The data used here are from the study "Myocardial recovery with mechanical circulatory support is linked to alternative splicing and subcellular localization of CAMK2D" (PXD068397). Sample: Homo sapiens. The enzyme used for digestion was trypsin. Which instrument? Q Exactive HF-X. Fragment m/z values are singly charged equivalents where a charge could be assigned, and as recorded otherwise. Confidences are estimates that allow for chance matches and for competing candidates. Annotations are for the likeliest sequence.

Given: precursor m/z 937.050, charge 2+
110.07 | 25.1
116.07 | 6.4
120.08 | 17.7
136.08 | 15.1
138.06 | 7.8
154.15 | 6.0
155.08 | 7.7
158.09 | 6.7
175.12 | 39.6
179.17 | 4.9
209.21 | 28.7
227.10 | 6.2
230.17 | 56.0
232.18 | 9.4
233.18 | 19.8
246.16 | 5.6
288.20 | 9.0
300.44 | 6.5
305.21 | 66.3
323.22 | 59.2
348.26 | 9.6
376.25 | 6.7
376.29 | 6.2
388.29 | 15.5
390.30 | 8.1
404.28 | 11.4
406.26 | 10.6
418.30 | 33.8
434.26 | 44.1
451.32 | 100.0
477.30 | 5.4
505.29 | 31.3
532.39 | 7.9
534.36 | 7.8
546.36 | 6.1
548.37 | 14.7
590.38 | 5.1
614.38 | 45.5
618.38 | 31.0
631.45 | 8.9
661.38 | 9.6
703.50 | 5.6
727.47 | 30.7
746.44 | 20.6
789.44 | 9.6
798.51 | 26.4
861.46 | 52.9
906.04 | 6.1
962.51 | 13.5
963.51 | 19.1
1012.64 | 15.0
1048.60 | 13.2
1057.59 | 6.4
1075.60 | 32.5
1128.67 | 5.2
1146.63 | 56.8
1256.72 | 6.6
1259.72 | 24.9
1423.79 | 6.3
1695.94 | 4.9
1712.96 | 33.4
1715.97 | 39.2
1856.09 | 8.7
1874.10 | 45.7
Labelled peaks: 451.32 [y1 +K[TMTpro]], 614.38 [y2 +Y], 727.47 [y3 +L], 798.51 [y4 +A], 1012.64 [y6 +TL], 434.26 [b1 +[TMTpro]-Q[Deamidated]], 505.29 [b2 +A], 618.38 [b3 +L], 746.44 [b4 +Q], 861.46 [b5 +D], 962.51 [b6 +T], 1075.60 [b7 +L], 1146.63 [b8 +A], 1259.72 [b9 +L], 1057.59 [b7-H2O], 406.26 [a1], 477.30 [a2], 590.38 [a3], 136.08 [Y immonium], 305.21 [tag ion]
Putative peptide: [TMTpro]-Q[Deamidated]ALQDTLALYK[TMTpro]
Estimated probability: 0.99
Mods: a TMTpro tag on the N-terminus, deamidation on Q1 and a TMTpro tag on K11; Calculated monoisotopic mass: 1872.0854 Da; Share of listed intensity explained: 49%; Bond coverage: 10 of 10; Protein: Spectrin beta chain, non-erythrocytic 1 (SPTBN1, Q01082); Position in protein: 843-853; Measured neutral mass: 1872.085 Da